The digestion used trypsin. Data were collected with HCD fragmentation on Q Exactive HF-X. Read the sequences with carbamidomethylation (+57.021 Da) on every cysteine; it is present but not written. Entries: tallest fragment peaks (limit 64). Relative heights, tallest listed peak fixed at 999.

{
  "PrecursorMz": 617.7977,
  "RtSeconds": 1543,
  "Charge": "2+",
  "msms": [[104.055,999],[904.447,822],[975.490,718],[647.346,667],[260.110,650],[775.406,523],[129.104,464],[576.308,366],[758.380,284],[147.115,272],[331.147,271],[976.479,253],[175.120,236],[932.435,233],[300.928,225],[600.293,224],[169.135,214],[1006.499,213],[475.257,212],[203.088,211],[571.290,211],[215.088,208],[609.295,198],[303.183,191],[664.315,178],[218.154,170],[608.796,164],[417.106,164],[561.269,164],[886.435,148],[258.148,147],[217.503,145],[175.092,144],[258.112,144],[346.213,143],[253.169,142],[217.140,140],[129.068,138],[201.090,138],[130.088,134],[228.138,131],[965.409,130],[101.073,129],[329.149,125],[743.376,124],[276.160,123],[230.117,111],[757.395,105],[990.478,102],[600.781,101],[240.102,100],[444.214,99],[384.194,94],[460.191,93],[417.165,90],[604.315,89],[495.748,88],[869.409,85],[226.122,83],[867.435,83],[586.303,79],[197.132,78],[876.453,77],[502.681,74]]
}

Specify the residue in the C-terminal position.
That is lysine (K).

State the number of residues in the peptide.
The peptide is 12 residues long.

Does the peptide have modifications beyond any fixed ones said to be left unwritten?
No reportable modification.

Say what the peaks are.
y1: 147.115
y2: 218.154
y3: 346.213
y4: 475.257
y5: 576.308
y6: 647.346
y7: 775.406
y8: 904.447
y9: 975.490
b2: 129.068
b3: 260.110
b4: 331.147
b5: 460.191
y1-H2O: 129.104
y1-NH3: 130.088
y7-H2O: 757.395
y7-NH3: 758.380
y8-H2O: 886.435
y8-NH3(2+): 444.214
a2: 101.073
precursor-H2O(2+): 608.796
int. AM-CO: 175.092
int. AE: 201.090
int. AM: 203.088
int. EQ-CO: 230.117
int. EQ-H2O: 240.102
int. EQ: 258.112
int. AEQ: 329.149
imm M: 104.055
precursor-H2O(2+) 13C: 609.295

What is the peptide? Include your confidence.
GAMAEQATEQAK - secure, 99%

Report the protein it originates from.
Universal stress protein (MX635_04995, A0AAW8RC87, Carnobacterium divergens), residues 55 to 66 (shared; other genes: 2).

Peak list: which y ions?
y1, y2, y3, y4, y5, y6, y7, y8 and y9.

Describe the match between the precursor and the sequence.
The m/z calculates to 617.7903, so the error is +12.1 ppm.

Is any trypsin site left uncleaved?
The peptide contains none.